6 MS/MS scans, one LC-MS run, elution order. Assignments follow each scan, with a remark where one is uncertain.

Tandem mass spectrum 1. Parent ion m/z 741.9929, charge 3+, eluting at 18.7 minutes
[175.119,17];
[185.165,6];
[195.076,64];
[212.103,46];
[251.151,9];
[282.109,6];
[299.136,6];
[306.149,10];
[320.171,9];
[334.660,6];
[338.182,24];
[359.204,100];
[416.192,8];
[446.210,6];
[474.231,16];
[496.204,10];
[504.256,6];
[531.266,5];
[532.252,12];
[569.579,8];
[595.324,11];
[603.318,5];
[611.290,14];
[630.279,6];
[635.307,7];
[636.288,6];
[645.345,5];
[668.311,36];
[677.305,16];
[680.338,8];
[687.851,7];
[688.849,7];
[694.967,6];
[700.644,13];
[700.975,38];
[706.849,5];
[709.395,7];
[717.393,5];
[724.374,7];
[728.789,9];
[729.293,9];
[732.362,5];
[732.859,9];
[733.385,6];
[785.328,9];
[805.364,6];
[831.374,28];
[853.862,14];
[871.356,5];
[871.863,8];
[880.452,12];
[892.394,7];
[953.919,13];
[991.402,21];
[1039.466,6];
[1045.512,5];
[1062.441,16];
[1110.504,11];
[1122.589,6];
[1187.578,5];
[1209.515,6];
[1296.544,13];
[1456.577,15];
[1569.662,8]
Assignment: not identified

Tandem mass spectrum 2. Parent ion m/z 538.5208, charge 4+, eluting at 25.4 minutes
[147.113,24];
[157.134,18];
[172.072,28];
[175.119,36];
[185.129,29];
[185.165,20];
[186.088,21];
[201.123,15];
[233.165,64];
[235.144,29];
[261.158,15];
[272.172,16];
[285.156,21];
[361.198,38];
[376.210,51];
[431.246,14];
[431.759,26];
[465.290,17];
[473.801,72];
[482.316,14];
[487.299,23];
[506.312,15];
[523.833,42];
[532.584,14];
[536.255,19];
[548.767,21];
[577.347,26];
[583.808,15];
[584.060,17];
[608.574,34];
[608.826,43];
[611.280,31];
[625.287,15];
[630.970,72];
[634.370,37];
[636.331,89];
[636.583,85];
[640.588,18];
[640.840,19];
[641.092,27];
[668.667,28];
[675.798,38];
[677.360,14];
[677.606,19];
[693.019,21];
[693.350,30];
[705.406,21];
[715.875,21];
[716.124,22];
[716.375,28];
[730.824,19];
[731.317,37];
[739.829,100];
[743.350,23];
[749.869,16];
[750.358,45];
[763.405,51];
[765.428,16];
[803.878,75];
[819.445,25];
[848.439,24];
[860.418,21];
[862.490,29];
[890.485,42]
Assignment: FLGNLKQETEEERSEWR
ID confidence: 95%
Precursor mass error: +6.9 ppm
Matched intensity: 31%
Stretches of unproven order: G3-N4, T9-E15
Ions assigned: 739.829 = y(11)++, 803.878 = y(12)++, 630.970 = y(15)+++, 233.165 = a(2), 361.198 = y(2), 675.798 = y(10)++, 731.317 = y(11)-NH3++, 175.119 = y(1), 611.280 = y(9)++, 668.667 = y(16)+++, 860.418 = y(13)++, 285.156 = internal-LGN, 730.824 = y(11)-H2O++, 536.255 = y(12)+++, 261.158 = b(2)

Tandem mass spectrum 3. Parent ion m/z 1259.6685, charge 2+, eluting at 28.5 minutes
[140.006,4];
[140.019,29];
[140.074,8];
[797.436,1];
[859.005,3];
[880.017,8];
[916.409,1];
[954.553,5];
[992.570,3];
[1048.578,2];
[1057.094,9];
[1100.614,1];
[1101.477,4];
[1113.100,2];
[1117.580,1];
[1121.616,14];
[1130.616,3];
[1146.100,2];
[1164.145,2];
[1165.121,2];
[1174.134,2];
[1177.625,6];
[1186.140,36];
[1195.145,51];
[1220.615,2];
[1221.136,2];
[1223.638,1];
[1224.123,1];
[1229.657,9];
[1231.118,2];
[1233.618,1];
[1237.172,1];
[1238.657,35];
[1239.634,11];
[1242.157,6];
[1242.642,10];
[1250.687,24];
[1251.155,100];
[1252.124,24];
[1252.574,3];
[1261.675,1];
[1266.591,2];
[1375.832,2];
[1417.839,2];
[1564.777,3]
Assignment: unassigned

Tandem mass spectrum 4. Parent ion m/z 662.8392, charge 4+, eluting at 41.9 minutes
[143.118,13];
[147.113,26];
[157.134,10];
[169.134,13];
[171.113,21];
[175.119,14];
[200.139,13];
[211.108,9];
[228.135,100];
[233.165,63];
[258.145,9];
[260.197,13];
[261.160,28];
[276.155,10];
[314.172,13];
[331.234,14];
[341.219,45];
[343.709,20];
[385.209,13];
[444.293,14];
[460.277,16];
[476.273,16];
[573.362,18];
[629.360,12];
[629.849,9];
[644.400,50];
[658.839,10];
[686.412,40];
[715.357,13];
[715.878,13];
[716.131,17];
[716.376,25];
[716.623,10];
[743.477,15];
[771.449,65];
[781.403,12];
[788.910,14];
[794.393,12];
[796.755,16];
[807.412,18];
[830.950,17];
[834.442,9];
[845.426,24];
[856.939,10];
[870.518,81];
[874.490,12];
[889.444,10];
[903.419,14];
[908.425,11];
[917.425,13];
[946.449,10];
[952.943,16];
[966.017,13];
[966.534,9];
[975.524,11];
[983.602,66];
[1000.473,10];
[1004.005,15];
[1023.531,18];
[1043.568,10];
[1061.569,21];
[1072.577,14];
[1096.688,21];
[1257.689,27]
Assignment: unknown

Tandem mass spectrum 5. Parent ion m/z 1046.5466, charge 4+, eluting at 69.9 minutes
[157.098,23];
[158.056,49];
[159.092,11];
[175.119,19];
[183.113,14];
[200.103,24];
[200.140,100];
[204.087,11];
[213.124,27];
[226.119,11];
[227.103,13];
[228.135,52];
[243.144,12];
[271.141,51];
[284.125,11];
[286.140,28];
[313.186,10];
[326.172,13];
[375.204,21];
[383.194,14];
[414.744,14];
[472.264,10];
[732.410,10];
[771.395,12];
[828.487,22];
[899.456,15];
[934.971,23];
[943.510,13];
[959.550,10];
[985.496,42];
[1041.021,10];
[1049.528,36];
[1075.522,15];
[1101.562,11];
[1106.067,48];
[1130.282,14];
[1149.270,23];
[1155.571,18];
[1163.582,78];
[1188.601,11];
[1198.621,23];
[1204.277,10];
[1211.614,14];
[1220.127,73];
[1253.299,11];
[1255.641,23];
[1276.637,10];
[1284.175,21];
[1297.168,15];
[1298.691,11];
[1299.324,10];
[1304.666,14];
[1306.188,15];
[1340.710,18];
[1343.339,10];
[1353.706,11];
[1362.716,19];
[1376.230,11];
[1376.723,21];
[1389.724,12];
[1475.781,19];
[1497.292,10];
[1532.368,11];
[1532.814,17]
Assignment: unidentified

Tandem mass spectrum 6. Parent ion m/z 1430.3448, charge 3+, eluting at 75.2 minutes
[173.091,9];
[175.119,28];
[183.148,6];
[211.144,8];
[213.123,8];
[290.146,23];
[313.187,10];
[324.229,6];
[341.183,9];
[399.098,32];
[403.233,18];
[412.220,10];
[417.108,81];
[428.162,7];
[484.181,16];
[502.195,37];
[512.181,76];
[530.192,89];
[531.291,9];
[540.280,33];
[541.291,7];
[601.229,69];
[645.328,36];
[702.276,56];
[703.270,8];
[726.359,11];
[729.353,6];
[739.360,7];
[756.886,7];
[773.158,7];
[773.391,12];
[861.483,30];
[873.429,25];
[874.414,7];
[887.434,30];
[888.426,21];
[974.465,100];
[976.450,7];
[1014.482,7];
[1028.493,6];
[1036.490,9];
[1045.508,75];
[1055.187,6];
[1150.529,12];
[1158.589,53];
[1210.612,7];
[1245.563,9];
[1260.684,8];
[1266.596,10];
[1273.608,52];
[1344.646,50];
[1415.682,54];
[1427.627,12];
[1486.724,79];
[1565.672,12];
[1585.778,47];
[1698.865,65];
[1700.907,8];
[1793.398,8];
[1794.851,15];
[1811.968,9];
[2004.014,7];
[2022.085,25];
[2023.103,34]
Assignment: no reliable match

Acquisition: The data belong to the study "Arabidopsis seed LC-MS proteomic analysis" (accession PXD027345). The sample is from Arabidopsis thaliana. Freeze-dried seeds extracted in Tris/sucrose/KCl/MgCl2 buffer with cycloheximide and chloramphenicol; chloroform/methanol precipitation; tryptic digest; Oasis HLB SPE cleanup; nanoAcquity 2-D UPLC coupled to Q Exactive HF. Conditions of this sample: strain: Columbia-0; material: germinating seeds; genotype: wild type; extract: total protein, chloroform/methanol precipitation, tryptic digest. enzyme=trypsin. Instrument = Q Exactive HF; fragmentation = HCD.